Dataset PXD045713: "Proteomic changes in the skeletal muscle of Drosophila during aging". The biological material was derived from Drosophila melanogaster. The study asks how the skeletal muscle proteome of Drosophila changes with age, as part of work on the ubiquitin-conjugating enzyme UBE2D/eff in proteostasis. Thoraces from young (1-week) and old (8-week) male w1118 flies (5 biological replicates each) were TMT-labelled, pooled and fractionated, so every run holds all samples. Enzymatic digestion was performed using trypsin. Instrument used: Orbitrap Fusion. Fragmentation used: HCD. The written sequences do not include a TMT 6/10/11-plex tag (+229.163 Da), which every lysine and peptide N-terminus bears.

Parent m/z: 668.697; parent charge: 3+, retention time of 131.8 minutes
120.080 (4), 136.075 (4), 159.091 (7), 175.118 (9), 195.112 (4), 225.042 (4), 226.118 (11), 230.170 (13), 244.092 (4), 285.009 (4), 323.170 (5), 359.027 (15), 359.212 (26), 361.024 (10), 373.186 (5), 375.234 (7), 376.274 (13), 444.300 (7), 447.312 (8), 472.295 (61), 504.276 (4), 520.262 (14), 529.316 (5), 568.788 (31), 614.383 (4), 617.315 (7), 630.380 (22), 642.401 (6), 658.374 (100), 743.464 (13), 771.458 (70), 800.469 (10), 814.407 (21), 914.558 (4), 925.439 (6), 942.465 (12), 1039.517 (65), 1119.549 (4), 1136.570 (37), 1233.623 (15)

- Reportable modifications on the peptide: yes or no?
  Modifications to report: none.

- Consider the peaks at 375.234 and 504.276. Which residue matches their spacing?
  Difference 129.042, in line with glutamate (E) (residue mass 129.043).

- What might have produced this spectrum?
  ELWLPPPQFYELSR
Chance of being right: 99%

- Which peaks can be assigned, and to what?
  175.12 is y1, 375.23 is y3, 504.28 is y4, 814.41 is y6, 942.47 is y7, 1039.52 is y8, 520.26 is y8^2, 1136.57 is y9, 568.79 is y9^2, 1233.62 is y10, 617.32 is y10^2, 359.21 is b1, 472.30 is b2, 658.37 is b3, 771.46 is b4, 925.44 is y7-17, 1119.55 is y9-17, 444.30 is a2, 630.38 is a3, 743.46 is a4, 195.11 is internal-PP, 226.12 is internal-PQ, 323.17 is internal-PPQ, 373.19 is internal-PQF, 120.08 is F immonium, 136.08 is Y immonium, 159.09 is W immonium, 230.17 is whole tag

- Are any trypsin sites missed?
  It has none.

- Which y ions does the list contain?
  y1, y3, y4, y6, y7, y8, y9 and y10.

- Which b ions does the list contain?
  b1, b2, b3 and b4.